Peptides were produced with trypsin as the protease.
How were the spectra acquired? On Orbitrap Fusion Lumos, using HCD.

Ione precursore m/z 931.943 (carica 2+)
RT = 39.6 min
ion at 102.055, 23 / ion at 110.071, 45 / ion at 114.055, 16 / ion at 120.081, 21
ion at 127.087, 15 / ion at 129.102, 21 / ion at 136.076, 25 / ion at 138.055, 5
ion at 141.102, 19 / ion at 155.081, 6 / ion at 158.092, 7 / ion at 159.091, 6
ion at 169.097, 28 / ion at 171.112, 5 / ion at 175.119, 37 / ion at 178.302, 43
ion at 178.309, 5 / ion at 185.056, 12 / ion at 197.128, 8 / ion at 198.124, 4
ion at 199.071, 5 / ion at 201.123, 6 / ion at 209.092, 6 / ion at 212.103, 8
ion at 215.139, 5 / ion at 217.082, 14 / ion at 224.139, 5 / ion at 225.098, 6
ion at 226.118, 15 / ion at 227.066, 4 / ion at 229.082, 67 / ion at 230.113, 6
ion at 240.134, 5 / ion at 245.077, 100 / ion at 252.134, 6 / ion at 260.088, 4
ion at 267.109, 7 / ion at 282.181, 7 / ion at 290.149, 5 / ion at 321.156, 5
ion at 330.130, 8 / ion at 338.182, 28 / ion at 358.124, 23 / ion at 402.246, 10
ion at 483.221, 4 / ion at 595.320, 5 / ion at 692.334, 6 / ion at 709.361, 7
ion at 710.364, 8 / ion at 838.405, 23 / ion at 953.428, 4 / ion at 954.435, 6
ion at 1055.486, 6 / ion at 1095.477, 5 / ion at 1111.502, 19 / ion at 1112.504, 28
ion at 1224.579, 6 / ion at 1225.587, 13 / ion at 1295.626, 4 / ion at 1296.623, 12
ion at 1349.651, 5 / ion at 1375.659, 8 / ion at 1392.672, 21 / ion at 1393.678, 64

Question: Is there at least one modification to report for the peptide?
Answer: Yes, the peptide has acetylation on the N-terminus.

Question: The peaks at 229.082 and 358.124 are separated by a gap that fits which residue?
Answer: The gap comes to 129.042. The residue that fits is glutamate (E), residue mass 129.043.

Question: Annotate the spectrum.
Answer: 102.06 (immonium E) | 114.06 (b1+) | 136.08 (immonium Y) | 158.09 (y1-NH3+) | 175.12 (y1+) | 229.08 (b2+) | 282.18 (internal IPA) | 321.16 (y2-NH3+) | 330.13 (a3+) | 338.18 (y2+) | 358.12 (b3+) | 595.32 (y4+) | 692.33 (y5-NH3+) | 709.36 (y5+) | 838.41 (y6+) | 953.43 (y7+) | 1111.50 (y9+) | 1224.58 (y10+) | 1295.63 (y11+) | 1375.66 (y12-NH3+) | 1392.67 (y12+)

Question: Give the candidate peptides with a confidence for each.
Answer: (ac)-ADEIPALGTDENKEYR - secure, 99%

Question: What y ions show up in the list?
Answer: y1, y2, y4, y5, y6, y7, y9, y10, y11 and y12.